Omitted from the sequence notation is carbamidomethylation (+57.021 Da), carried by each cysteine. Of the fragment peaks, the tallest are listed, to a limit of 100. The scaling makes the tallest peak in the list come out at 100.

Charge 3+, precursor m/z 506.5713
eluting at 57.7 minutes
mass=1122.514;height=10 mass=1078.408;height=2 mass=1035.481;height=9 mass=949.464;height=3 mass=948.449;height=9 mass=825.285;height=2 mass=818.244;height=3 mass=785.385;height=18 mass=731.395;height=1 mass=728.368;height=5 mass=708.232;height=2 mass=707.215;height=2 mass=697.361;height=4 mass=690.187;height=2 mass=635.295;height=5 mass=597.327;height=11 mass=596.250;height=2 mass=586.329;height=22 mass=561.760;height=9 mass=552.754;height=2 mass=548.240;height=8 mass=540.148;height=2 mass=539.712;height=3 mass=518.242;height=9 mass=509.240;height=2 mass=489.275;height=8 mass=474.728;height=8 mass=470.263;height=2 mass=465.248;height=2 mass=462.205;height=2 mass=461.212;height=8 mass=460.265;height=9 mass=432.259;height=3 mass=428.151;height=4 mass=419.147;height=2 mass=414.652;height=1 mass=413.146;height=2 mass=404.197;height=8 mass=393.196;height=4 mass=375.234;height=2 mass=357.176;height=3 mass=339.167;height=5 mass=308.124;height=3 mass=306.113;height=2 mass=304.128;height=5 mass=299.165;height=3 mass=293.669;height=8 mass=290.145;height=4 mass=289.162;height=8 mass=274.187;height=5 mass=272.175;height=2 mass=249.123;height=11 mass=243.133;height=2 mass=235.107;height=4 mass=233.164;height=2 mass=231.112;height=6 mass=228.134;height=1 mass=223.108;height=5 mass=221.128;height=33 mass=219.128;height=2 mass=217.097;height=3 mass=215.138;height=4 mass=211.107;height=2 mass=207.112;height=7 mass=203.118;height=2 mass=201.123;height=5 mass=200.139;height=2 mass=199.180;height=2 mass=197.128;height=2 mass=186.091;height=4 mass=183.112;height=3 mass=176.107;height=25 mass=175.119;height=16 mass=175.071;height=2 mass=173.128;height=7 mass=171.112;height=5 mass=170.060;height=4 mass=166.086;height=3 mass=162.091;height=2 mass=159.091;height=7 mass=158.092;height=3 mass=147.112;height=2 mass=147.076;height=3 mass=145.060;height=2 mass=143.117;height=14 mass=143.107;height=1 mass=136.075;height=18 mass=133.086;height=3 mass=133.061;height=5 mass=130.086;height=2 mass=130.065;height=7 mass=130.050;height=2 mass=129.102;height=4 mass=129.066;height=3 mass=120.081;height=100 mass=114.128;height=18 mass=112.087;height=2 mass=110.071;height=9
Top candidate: FTFSSYGMHWVR [confident, 99%]
Formula: C72H96N18O17S
Precursor mass error: -0.1 ppm
Backbone bonds with an ion: 10 of 11
Neutral mass: 1516.692 Da
Order taken from the database: F1-T2
Labelled peaks: Imm-H (110.071), Imm-R-NH3 (112.087), Imm-F (120.081), Imm-Y (136.075), int. SS-CO (147.076), y1-NH3 (158.092), Imm-W (159.091), int. SS (175.071), y1 (175.119), int. FS-CO (207.112), int. FS-H2O (217.097), a2 (221.128), b2-H2O (231.112), int. FS (235.107), b2 (249.123), y2 (274.187), y4^2 (299.165), int. SYG (308.124), y6^2 (393.196), y3 (460.265), y7^2 (474.728), y8-H2O^2 (509.240), y8^2 (518.242), y9-H2O^2 (552.754), y9^2 (561.760), y4 (597.327), y10^2 (635.295), y5 (728.368), y6 (785.385), y7 (948.449), y8 (1035.481), y9 (1122.514)

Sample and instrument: Material from Homo sapiens was analysed. Sample details: material: serum antibodies; extract: desmoglein affinity column unbound fraction; method: LC-MS/MS, Q Exactive Plus. Fragmentation was done with HCD.